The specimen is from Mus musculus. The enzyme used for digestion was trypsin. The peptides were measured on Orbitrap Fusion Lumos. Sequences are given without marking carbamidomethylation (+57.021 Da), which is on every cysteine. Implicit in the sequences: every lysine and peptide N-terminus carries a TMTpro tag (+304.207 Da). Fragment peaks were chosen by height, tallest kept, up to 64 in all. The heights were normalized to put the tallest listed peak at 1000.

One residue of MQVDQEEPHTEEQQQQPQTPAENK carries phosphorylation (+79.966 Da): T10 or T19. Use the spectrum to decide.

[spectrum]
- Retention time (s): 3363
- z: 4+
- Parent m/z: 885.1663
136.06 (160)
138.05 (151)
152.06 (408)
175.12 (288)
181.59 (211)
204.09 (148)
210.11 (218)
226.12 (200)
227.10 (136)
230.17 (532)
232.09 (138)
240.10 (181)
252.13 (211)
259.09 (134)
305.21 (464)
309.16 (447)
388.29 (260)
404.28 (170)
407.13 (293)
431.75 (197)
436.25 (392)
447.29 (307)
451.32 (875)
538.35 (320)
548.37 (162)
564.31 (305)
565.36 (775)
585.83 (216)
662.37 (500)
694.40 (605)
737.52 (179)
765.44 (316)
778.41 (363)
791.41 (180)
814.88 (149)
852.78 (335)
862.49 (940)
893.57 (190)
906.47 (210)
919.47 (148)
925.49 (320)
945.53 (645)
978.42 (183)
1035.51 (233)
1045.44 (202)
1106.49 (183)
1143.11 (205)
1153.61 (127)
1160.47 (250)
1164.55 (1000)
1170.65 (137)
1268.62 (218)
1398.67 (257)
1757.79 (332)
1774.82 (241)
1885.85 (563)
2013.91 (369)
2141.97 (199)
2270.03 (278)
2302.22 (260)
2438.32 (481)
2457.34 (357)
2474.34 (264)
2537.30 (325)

The modified residue is T19: MQVDQEEPHTEEQQQQPQT[Phospho]PAENK. On the basis of b12 at 1757.79, b13 at 1885.85 and b14 at 2013.91, the site that fits is T19, not T10.

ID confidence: 0.99
Matched peaks: 226.12 is internal QP; 227.10 is internal EP; 259.09 is internal EE; 305.21 is intact tag; 407.13 is internal PQT[Phospho]; 431.75 is y5++; 436.25 is b1; 451.32 is y1; 564.31 is b2; 565.36 is y2; 585.83 is y8-H3PO4++; 694.40 is y3; 765.44 is y4; 778.41 is b4; 814.88 is b11++; 862.49 is y5; 906.47 is b5; 945.53 is y6-H3PO4; 1035.51 is b6; 1164.55 is b7; 1170.65 is y8-H3PO4; 1268.62 is y8; 1398.67 is b9; 1757.79 is b12; 1885.85 is b13; 2013.91 is b14; 2141.97 is b15; 2270.03 is b16